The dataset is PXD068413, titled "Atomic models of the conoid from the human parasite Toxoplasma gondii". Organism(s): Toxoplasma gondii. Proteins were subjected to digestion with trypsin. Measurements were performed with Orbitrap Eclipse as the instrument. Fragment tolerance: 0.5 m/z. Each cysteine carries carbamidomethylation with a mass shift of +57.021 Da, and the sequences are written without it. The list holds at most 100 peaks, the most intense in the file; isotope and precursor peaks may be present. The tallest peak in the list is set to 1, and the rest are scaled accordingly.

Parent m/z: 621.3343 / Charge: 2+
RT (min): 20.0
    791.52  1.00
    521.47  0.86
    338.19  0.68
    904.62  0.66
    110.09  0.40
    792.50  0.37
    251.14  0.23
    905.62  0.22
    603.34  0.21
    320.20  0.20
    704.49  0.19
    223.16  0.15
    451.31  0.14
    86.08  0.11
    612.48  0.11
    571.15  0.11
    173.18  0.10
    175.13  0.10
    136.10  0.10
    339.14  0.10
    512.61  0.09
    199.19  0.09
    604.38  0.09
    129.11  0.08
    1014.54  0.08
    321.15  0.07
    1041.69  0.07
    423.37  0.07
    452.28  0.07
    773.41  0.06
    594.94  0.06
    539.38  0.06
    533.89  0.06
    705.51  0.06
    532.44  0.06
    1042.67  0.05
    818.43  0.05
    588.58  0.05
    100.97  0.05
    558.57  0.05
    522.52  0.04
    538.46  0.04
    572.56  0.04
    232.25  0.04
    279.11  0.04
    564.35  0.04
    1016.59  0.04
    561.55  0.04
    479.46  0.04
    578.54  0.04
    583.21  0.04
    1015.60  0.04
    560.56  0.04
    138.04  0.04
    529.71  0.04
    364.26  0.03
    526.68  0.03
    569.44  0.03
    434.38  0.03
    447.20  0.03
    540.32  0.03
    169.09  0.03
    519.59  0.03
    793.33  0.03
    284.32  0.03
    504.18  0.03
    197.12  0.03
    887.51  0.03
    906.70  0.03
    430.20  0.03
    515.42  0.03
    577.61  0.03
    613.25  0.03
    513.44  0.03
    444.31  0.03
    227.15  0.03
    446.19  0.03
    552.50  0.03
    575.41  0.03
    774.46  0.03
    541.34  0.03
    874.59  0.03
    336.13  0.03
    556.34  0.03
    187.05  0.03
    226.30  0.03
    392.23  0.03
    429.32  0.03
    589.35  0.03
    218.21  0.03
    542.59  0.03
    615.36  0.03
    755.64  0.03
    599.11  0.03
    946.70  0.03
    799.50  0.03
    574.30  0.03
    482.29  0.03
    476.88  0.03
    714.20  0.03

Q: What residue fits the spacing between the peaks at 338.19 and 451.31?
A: Observed difference: 113.12. Matching residue: leucine or isoleucine (L/I). Residue mass: 113.08.

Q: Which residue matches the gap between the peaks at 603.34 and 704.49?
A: Gap 101.15: threonine (T), residue mass 101.05.

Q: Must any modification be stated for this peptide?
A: Negative.

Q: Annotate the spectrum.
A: {"791.52": "y8", "521.47": "y10^2+", "338.19": "b3", "904.62": "y9", "110.09": "imm. H", "792.50": "y8 13C", "905.62": "y9 13C", "603.34": "y6", "320.20": "b3-H2O", "704.49": "y7", "451.31": "b4", "86.08": "imm. L/I", "612.48": "parent-H2O^2+", "173.18": "a2", "175.13": "y1", "604.38": "y6 13C", "423.37": "a4", "773.41": "y8-H2O", "705.51": "y7 13C", "532.44": "y5", "538.46": "b5", "232.25": "y2", "887.51": "y9-NH3"}

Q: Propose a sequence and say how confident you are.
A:
1. SLHLSTASNVGR [near certain]